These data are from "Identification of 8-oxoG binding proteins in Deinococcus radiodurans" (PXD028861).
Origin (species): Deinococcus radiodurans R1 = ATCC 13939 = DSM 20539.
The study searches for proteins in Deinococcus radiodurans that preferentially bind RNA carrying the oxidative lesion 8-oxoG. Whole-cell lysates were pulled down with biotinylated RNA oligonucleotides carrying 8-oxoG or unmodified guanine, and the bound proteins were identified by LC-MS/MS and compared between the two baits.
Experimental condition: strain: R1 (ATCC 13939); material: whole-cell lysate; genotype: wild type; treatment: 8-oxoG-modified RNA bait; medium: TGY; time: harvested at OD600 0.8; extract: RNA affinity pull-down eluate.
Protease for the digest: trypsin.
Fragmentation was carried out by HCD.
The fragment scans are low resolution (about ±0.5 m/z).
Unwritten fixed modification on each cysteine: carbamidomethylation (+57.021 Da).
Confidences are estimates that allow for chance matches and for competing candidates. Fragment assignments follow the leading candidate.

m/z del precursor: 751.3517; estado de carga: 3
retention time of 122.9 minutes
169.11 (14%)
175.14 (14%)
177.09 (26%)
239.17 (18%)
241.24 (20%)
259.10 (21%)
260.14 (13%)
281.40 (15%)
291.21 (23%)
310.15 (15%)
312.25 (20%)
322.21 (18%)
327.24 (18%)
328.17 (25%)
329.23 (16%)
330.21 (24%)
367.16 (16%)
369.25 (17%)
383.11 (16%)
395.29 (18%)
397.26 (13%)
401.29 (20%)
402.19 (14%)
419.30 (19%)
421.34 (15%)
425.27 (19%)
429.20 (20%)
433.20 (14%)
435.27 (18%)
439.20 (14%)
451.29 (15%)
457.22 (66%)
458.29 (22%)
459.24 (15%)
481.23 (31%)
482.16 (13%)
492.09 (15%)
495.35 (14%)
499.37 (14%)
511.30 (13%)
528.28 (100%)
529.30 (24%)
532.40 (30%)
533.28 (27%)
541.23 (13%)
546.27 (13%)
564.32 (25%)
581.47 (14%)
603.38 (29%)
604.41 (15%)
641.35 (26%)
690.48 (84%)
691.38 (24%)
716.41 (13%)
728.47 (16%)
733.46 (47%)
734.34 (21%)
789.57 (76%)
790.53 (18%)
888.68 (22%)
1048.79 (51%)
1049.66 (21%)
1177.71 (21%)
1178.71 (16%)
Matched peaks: y3 291.21, b3-H2O 310.15, b3 328.17, y8++ 395.29, y4-H2O 401.29, y4 419.30, a4 429.20, b4-H2O 439.20, b4 457.22, b4 M+1 458.29, b5-NH3 511.30, b5 528.28, b5 M+1 529.30, y5 532.40, y6 603.38, y6 M+1 604.41, b6 641.35, y7 690.48, y7 M+1 691.38, b7 728.47, y8 789.57, y8 M+1 790.53, y9 888.68, y10 1048.79, y10 M+1 1049.66, y11 1177.71, y11 M+1 1178.71
Matches:
1. (pyro)-QSEEAISSM(ox)LECVVSALQSGK [very high, 99%]
Error: -0.7 ppm
Matched intensity: 55%
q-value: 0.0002
Precursor neutral mass: 2251.033 Da
Order taken from the database: Q1-E3, S8-L10, S19-K21